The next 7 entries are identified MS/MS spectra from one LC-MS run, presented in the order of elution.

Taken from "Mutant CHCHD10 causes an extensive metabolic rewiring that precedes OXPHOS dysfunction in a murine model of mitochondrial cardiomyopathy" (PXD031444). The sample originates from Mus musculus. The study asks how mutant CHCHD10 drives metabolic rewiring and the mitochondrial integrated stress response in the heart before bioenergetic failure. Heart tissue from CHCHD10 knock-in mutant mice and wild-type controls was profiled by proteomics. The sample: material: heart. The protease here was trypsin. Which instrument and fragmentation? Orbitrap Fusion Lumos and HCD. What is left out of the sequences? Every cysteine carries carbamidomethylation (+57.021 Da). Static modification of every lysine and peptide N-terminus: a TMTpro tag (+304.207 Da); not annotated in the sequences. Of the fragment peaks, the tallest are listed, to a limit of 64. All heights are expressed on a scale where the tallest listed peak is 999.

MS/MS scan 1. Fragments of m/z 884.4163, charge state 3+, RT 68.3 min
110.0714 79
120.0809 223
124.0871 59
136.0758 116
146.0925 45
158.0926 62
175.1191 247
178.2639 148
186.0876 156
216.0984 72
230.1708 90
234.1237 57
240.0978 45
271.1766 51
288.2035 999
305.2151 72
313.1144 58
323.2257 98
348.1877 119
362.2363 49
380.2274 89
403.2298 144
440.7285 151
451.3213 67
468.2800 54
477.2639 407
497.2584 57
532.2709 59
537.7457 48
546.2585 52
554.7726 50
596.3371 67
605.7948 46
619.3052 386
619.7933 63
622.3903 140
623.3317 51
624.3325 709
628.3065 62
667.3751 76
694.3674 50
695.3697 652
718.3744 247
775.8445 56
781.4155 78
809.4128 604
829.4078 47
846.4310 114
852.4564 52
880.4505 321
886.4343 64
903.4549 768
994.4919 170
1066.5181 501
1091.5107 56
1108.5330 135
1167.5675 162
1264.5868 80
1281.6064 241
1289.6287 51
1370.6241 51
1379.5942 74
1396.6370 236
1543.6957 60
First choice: GDFANANNFDNTYGQVSEDLR
Probability correct: 0.99
Fragment annotation:
110.0714 79 unknown
120.0809 223 F immonium
124.0871 59 unknown
136.0758 116 Y immonium
146.0925 45 unknown
158.0926 62 y1-NH3
175.1191 247 y1
178.2639 148 unknown
186.0876 156 int(AN)
216.0984 72 int(NT)
230.1708 90 unknown
234.1237 57 unknown
240.0978 45 unknown
271.1766 51 y2-NH3
288.2035 999 y2
305.2151 72 cleaved tag
313.1144 58 unknown
323.2257 98 unknown
348.1877 119 unknown
362.2363 49 b1
380.2274 89 unknown
403.2298 144 y3
440.7285 151 unknown
451.3213 67 unknown
468.2800 54 unknown
477.2639 407 b2
497.2584 57 unknown
532.2709 59 y4
537.7457 48 unknown
546.2585 52 unknown
554.7726 50 unknown
596.3371 67 a3
605.7948 46 unknown
619.3052 386 y5
619.7933 63 unknown
622.3903 140 unknown
623.3317 51 unknown
624.3325 709 b3
628.3065 62 unknown
667.3751 76 a4
694.3674 50 unknown
695.3697 652 b4
718.3744 247 y6
775.8445 56 unknown
781.4155 78 a5
809.4128 604 b5
829.4078 47 y7-NH3
846.4310 114 y7
852.4564 52 a6
880.4505 321 b6
886.4343 64 y8-NH3
903.4549 768 y8
994.4919 170 b7
1066.5181 501 y9
1091.5107 56 b8-NH3
1108.5330 135 b8
1167.5675 162 y10
1264.5868 80 y11-NH3
1281.6064 241 y11
1289.6287 51 unknown
1370.6241 51 b10
1379.5942 74 unknown
1396.6370 236 y12
1543.6957 60 y13

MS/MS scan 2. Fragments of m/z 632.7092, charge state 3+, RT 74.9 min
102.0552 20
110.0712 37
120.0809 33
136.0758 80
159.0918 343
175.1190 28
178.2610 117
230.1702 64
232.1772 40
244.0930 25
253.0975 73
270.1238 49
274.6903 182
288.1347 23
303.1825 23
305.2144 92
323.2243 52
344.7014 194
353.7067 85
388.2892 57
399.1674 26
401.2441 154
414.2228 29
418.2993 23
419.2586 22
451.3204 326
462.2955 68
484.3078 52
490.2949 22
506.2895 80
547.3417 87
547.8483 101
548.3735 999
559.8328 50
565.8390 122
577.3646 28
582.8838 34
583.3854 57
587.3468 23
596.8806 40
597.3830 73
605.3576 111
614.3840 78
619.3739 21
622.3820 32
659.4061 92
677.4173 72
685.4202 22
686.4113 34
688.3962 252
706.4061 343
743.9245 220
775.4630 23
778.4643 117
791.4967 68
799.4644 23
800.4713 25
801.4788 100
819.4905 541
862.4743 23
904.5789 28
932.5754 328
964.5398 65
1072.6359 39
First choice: NSVTLIWTEPK
Probability correct: 0.99
Fragment annotation:
102.0552 20 E immonium
110.0712 37 unknown
120.0809 33 unknown
136.0758 80 unknown
159.0918 343 W immonium
175.1190 28 unknown
178.2610 117 unknown
230.1702 64 unknown
232.1772 40 unknown
244.0930 25 unknown
253.0975 73 unknown
270.1238 49 int(WT-H2O)
274.6903 182 y2 2+
288.1347 23 int(WT)
303.1825 23 unknown
305.2144 92 cleaved tag
323.2243 52 unknown
344.7014 194 unknown
353.7067 85 unknown
388.2892 57 unknown
399.1674 26 unknown
401.2441 154 unknown
414.2228 29 unknown
418.2993 23 unknown
419.2586 22 b1
451.3204 326 y1
462.2955 68 unknown
484.3078 52 unknown
490.2949 22 unknown
506.2895 80 b2
547.3417 87 unknown
547.8483 101 unknown
548.3735 999 y2
559.8328 50 unknown
565.8390 122 unknown
577.3646 28 a3
582.8838 34 unknown
583.3854 57 unknown
587.3468 23 b3-H2O
596.8806 40 unknown
597.3830 73 unknown
605.3576 111 b3
614.3840 78 unknown
619.3739 21 unknown
622.3820 32 unknown
659.4061 92 y3-H2O
677.4173 72 y3
685.4202 22 unknown
686.4113 34 unknown
688.3962 252 b4-H2O
706.4061 343 b4
743.9245 220 unknown
775.4630 23 unknown
778.4643 117 y4
791.4967 68 a5
799.4644 23 unknown
800.4713 25 unknown
801.4788 100 b5-H2O
819.4905 541 b5
862.4743 23 unknown
904.5789 28 a6
932.5754 328 b6
964.5398 65 y5
1072.6359 39 unknown

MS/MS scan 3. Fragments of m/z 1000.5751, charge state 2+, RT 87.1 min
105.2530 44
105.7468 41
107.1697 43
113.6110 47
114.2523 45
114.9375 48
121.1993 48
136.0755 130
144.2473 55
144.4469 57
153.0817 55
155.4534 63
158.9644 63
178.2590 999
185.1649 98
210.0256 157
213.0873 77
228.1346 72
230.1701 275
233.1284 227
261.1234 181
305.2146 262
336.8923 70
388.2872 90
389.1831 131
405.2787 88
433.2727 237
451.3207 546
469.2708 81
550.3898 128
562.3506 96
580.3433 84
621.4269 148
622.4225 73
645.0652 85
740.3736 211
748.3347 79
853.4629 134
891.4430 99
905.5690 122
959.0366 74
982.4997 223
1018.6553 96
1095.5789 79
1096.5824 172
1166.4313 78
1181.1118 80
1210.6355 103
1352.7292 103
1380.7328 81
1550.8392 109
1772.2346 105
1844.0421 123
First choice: QFCLELNGLAVK
Probability correct: 0.90
Fragment annotation:
105.2530 44 unknown
105.7468 41 unknown
107.1697 43 unknown
113.6110 47 unknown
114.2523 45 unknown
114.9375 48 unknown
121.1993 48 unknown
136.0755 130 unknown
144.2473 55 unknown
144.4469 57 unknown
153.0817 55 unknown
155.4534 63 unknown
158.9644 63 unknown
178.2590 999 unknown
185.1649 98 unknown
210.0256 157 unknown
213.0873 77 unknown
228.1346 72 unknown
230.1701 275 unknown
233.1284 227 unknown
261.1234 181 unknown
305.2146 262 cleaved tag
336.8923 70 unknown
388.2872 90 unknown
389.1831 131 unknown
405.2787 88 a1
433.2727 237 b1
451.3207 546 y1
469.2708 81 unknown
550.3898 128 y2
562.3506 96 unknown
580.3433 84 b2
621.4269 148 y3
622.4225 73 unknown
645.0652 85 unknown
740.3736 211 b3
748.3347 79 unknown
853.4629 134 b4
891.4430 99 unknown
905.5690 122 y6
959.0366 74 unknown
982.4997 223 b5
1018.6553 96 y7
1095.5789 79 b6
1096.5824 172 unknown
1166.4313 78 unknown
1181.1118 80 unknown
1210.6355 103 unknown
1352.7292 103 unknown
1380.7328 81 unknown
1550.8392 109 unknown
1772.2346 105 unknown
1844.0421 123 unknown

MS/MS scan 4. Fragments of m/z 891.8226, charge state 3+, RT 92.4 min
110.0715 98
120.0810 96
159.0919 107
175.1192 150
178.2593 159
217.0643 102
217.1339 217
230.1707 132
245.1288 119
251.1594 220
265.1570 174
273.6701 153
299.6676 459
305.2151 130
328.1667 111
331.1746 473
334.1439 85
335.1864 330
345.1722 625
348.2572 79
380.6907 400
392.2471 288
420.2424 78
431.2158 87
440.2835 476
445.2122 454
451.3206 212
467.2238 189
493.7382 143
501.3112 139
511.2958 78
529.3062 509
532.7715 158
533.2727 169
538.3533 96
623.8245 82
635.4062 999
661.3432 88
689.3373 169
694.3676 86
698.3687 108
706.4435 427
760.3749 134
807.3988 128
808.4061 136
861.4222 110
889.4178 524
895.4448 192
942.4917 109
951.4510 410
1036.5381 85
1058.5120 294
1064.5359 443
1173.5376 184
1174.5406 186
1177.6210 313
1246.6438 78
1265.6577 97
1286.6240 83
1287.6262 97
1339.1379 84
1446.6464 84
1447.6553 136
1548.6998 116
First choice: DSWNSGIISVM[Oxidation]SALSVAPSK
Probability correct: 0.90
Fragment annotation:
110.0715 98 unknown
120.0810 96 unknown
159.0919 107 W immonium
175.1192 150 unknown
178.2593 159 unknown
217.0643 102 unknown
217.1339 217 unknown
230.1707 132 unknown
245.1288 119 unknown
251.1594 220 unknown
265.1570 174 unknown
273.6701 153 unknown
299.6676 459 unknown
305.2151 130 cleaved tag
328.1667 111 unknown
331.1746 473 unknown
334.1439 85 int(SVM[Oxidation])
335.1864 330 unknown
345.1722 625 unknown
348.2572 79 unknown
380.6907 400 unknown
392.2471 288 a1
420.2424 78 b1
431.2158 87 unknown
440.2835 476 unknown
445.2122 454 unknown
451.3206 212 y1
467.2238 189 unknown
493.7382 143 unknown
501.3112 139 unknown
511.2958 78 unknown
529.3062 509 unknown
532.7715 158 unknown
533.2727 169 unknown
538.3533 96 y2
623.8245 82 unknown
635.4062 999 y3
661.3432 88 unknown
689.3373 169 unknown
694.3676 86 unknown
698.3687 108 unknown
706.4435 427 y4
760.3749 134 unknown
807.3988 128 b4
808.4061 136 unknown
861.4222 110 unknown
889.4178 524 unknown
895.4448 192 unknown
942.4917 109 unknown
951.4510 410 b6
1036.5381 85 a7
1058.5120 294 unknown
1064.5359 443 b7
1173.5376 184 unknown
1174.5406 186 unknown
1177.6210 313 b8
1246.6438 78 b9-H2O
1265.6577 97 unknown
1286.6240 83 unknown
1287.6262 97 unknown
1339.1379 84 unknown
1446.6464 84 unknown
1447.6553 136 unknown
1548.6998 116 unknown

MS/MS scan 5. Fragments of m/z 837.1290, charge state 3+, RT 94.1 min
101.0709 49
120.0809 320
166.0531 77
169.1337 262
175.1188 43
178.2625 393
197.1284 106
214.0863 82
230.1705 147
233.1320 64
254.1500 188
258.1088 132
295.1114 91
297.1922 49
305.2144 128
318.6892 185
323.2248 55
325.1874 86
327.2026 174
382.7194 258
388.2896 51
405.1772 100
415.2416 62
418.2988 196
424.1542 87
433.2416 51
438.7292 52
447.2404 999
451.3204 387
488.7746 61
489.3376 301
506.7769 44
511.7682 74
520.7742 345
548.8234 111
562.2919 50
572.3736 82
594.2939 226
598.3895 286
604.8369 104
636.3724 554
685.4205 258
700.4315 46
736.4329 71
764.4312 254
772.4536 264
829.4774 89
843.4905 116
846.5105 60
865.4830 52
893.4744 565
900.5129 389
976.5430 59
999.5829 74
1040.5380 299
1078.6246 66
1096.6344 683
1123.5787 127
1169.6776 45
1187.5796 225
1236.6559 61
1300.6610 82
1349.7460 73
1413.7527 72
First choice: LAM[Oxidation]QEFM[Oxidation]ILPVGASSFK
Probability correct: 0.99
Fragment annotation:
101.0709 49 Q immonium
120.0809 320 F immonium
166.0531 77 unknown
169.1337 262 int(PV-CO)
175.1188 43 unknown
178.2625 393 unknown
197.1284 106 int(PV)
214.0863 82 unknown
230.1705 147 unknown
233.1320 64 unknown
254.1500 188 int(PVG)
258.1088 132 int(QE)
295.1114 91 int(FM[Oxidation])
297.1922 49 unknown
305.2144 128 cleaved tag
318.6892 185 unknown
323.2248 55 unknown
325.1874 86 int(PVGA)
327.2026 174 unknown
382.7194 258 unknown
388.2896 51 unknown
405.1772 100 int(QEF)
415.2416 62 unknown
418.2988 196 b1
424.1542 87 int(EFM[Oxidation])
433.2416 51 unknown
438.7292 52 unknown
447.2404 999 unknown
451.3204 387 y1
488.7746 61 unknown
489.3376 301 b2
506.7769 44 unknown
511.7682 74 unknown
520.7742 345 unknown
548.8234 111 y8 2+
562.2919 50 unknown
572.3736 82 b3-CH4SO
594.2939 226 unknown
598.3895 286 y2
604.8369 104 unknown
636.3724 554 b3
685.4205 258 y3
700.4315 46 b4-CH4SO
736.4329 71 a4
764.4312 254 b4
772.4536 264 y4
829.4774 89 b5-CH4SO
843.4905 116 y5
846.5105 60 unknown
865.4830 52 a5
893.4744 565 b5
900.5129 389 y6
976.5430 59 b6-CH4SO
999.5829 74 y7
1040.5380 299 b6
1078.6246 66 y8-H2O
1096.6344 683 y8
1123.5787 127 b7-CH4SO
1169.6776 45 unknown
1187.5796 225 b7
1236.6559 61 b8-CH4SO
1300.6610 82 b8
1349.7460 73 b9-CH4SO
1413.7527 72 b9

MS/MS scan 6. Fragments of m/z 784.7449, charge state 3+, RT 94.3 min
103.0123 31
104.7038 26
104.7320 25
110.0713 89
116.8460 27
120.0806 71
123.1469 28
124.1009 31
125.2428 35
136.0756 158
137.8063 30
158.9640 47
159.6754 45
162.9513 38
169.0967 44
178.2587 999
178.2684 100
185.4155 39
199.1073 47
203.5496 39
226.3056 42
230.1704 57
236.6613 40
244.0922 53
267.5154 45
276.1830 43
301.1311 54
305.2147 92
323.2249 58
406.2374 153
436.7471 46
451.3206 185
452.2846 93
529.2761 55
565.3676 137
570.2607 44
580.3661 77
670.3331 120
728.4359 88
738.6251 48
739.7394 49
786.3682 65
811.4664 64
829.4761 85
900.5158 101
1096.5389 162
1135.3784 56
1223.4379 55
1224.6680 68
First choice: FIYTALNEPTIDYGFQR
Probability correct: 0.90
Fragment annotation:
103.0123 31 unknown
104.7038 26 unknown
104.7320 25 unknown
110.0713 89 unknown
116.8460 27 unknown
120.0806 71 F immonium
123.1469 28 unknown
124.1009 31 unknown
125.2428 35 unknown
136.0756 158 Y immonium
137.8063 30 unknown
158.9640 47 unknown
159.6754 45 unknown
162.9513 38 unknown
169.0967 44 unknown
178.2587 999 unknown
178.2684 100 unknown
185.4155 39 unknown
199.1073 47 unknown
203.5496 39 unknown
226.3056 42 unknown
230.1704 57 unknown
236.6613 40 unknown
244.0922 53 unknown
267.5154 45 unknown
276.1830 43 unknown
301.1311 54 unknown
305.2147 92 cleaved tag
323.2249 58 unknown
406.2374 153 unknown
436.7471 46 unknown
451.3206 185 unknown
452.2846 93 b1
529.2761 55 unknown
565.3676 137 b2
570.2607 44 unknown
580.3661 77 unknown
670.3331 120 y5
728.4359 88 b3
738.6251 48 unknown
739.7394 49 unknown
786.3682 65 unknown
811.4664 64 b4-H2O
829.4761 85 b4
900.5158 101 b5
1096.5389 162 y9
1135.3784 56 unknown
1223.4379 55 unknown
1224.6680 68 unknown

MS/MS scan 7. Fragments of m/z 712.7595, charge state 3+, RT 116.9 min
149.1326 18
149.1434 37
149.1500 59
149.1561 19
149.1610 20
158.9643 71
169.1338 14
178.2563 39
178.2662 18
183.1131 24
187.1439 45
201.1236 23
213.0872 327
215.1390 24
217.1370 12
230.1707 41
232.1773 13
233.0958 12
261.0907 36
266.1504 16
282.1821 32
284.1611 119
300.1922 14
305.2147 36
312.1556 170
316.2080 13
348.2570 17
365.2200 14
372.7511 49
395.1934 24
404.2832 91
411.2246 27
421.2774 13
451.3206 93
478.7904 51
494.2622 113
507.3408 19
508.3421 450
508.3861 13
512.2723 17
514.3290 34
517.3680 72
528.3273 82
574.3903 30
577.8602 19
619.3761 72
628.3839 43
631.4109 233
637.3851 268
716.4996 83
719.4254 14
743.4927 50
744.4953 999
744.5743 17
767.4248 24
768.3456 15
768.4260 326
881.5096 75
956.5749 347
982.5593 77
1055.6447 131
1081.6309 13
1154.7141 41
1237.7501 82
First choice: VIGGLPDVVTIMEGK
Probability correct: 0.99
Fragment annotation:
149.1326 18 unknown
149.1434 37 unknown
149.1500 59 unknown
149.1561 19 unknown
149.1610 20 unknown
158.9643 71 unknown
169.1338 14 unknown
178.2563 39 unknown
178.2662 18 unknown
183.1131 24 int(VT-H2O)
187.1439 45 int(TI-CO)
201.1236 23 int(VT)
213.0872 327 int(PD)
215.1390 24 int(TI)
217.1370 12 unknown
230.1707 41 unknown
232.1773 13 unknown
233.0958 12 int(ME-CO)
261.0907 36 int(ME)
266.1504 16 unknown
282.1821 32 int(VVT-H2O)
284.1611 119 unknown
300.1922 14 int(VVT)
305.2147 36 cleaved tag
312.1556 170 int(PDV)
316.2080 13 unknown
348.2570 17 unknown
365.2200 14 unknown
372.7511 49 unknown
395.1934 24 unknown
404.2832 91 b1
411.2246 27 int(PDVV)
421.2774 13 unknown
451.3206 93 y1
478.7904 51 unknown
494.2622 113 unknown
507.3408 19 unknown
508.3421 450 y2
508.3861 13 unknown
512.2723 17 int(PDVVT)
514.3290 34 unknown
517.3680 72 b2
528.3273 82 unknown
574.3903 30 b3
577.8602 19 unknown
619.3761 72 y3-H2O
628.3839 43 unknown
631.4109 233 b4
637.3851 268 y3
716.4996 83 a5
719.4254 14 unknown
743.4927 50 unknown
744.4953 999 b5
744.5743 17 unknown
767.4248 24 unknown
768.3456 15 unknown
768.4260 326 y4
881.5096 75 y5
956.5749 347 b7
982.5593 77 y6
1055.6447 131 b8
1081.6309 13 y7
1154.7141 41 b9
1237.7501 82 b10-H2O